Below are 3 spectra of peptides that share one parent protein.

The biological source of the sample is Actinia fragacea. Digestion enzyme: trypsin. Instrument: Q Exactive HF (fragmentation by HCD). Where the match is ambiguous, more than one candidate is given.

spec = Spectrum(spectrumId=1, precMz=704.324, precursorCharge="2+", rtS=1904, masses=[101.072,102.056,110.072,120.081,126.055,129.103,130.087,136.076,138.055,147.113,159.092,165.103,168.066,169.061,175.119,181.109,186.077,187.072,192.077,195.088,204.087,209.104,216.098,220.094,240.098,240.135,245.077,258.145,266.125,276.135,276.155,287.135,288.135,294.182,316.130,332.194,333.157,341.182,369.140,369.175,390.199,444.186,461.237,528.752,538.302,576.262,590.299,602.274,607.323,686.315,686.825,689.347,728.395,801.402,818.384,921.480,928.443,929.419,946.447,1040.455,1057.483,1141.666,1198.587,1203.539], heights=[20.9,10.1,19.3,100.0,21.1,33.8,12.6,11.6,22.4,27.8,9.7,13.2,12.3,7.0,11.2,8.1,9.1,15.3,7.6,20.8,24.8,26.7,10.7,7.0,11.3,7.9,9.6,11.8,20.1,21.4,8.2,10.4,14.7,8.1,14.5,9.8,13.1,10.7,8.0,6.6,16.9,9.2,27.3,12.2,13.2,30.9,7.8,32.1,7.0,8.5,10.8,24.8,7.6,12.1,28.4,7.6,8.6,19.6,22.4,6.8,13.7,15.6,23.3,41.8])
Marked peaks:
147.113	y1 +K
276.155	y2 +E
390.199	y3 +N
461.237	y4 +A
576.262	y5 +D
689.347	y6 +L
818.384	y7 +E
946.447	y8 +Q
187.072	b2 +EG
129.103	y1-H2O
130.087	y1-NH3
258.145	y2-H2O
928.443	y8-H2O
929.419	y8-NH3
1057.483	y9-NH3
528.752	y9-H2O++
169.061	b2-H2O
316.130	b3-H2O
444.186	b4-H2O
102.056	a1
276.135	FQ internal
333.157	GFQ internal
101.072	Q immonium
120.081	F immonium
Call: EGFQQELDANEK (99%)

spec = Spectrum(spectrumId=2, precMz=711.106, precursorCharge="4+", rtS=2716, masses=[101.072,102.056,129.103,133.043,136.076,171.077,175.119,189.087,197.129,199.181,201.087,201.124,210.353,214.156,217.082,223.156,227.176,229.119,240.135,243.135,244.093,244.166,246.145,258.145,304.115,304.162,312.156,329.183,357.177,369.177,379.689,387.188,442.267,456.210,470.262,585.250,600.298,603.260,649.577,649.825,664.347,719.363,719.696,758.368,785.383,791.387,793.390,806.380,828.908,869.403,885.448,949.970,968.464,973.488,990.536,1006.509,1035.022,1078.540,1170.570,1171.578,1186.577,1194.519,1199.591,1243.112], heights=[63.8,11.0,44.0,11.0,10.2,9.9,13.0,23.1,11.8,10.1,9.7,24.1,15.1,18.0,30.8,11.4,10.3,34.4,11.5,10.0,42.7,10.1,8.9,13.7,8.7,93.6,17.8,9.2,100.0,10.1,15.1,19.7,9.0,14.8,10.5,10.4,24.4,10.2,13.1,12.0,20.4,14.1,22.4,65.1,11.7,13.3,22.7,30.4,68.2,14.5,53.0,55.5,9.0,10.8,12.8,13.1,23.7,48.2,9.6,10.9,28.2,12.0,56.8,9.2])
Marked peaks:
175.119	y1 +R
304.162	y2 +E
758.368	y6
379.689	y6++
973.488	y8 +SK
1199.591	y10 +PE
600.298	y10++
664.347	y11++ +K
793.390	y13++ +Q[Deamidated]E
828.908	y14++ +A
885.448	y15++ +I
949.970	y16++ +E
1006.509	y17++ +L
1035.022	y18++ +G
1078.540	y19++ +S
719.363	y19+++
1186.577	y21++ +SE
791.387	y21+++
1243.112	y22++ +I
229.119	b2 +LD
357.177	b3 +Q
470.262	b4 +I
201.124	a2
329.183	a3
442.267	a4
189.087	SE-CO internal
201.087	AQ[Deamidated] internal
217.082	SE internal
240.135	EK-H2O internal
243.135	LE internal
244.093	DQ internal
258.145	EK internal
304.115	SES internal
369.177	Q[Deamidated]EK-H2O internal
387.188	Q[Deamidated]EK internal
101.072	Q immonium
102.056	E immonium
719.696	y19+++ isotope
Call: LDQISESGLEIAQ[Deamidated]EKPESKPEIDER (98%)

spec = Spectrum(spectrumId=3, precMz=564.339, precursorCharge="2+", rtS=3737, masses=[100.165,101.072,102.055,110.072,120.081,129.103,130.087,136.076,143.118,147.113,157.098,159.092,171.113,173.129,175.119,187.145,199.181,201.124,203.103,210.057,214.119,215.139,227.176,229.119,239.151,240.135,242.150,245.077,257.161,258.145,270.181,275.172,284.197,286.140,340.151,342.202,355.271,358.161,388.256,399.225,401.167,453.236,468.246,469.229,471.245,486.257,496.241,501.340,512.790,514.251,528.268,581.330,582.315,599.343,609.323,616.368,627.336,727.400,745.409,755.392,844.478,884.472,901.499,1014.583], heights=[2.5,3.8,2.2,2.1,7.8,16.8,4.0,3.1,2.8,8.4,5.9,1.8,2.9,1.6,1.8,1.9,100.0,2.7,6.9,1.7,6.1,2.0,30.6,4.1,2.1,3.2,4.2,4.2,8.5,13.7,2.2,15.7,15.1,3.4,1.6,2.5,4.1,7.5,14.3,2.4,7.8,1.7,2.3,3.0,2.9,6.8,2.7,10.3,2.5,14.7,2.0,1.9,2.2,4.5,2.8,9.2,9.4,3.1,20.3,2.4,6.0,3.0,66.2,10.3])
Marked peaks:
147.113	y1 +K
275.172	y2 +Q
388.256	y3 +L
501.340	y4 +L
616.368	y5 +D
745.409	y6 +E
844.478	y7 +V
901.499	y8 +G
1014.583	y9 +L
227.176	b2 +LL
284.197	b3 +G
627.336	b6 +VED
129.103	y1-H2O
130.087	y1-NH3
257.161	y2-H2O
258.145	y2-NH3
599.343	y5-NH3
727.400	y6-H2O
884.472	y8-NH3
609.323	b6-H2O
199.181	a2
143.118	LG-CO internal
157.098	GV internal
171.113	LG internal
201.124	VE-CO internal
229.119	VE internal
242.150	LQ internal
245.077	ED internal
270.181	LGV internal
286.140	GVE internal
340.151	EDL-H2O internal
342.202	DLL internal
358.161	EDL internal
399.225	LGVE internal
401.167	GVED internal
471.245	EDLL internal
101.072	Q immonium
102.055	E immonium
Call: LLGVEDLLQK (99%)

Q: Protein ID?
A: Spectrin beta chain (LOC116290061, A0A6P8HCV3, Actinia tenebrosa).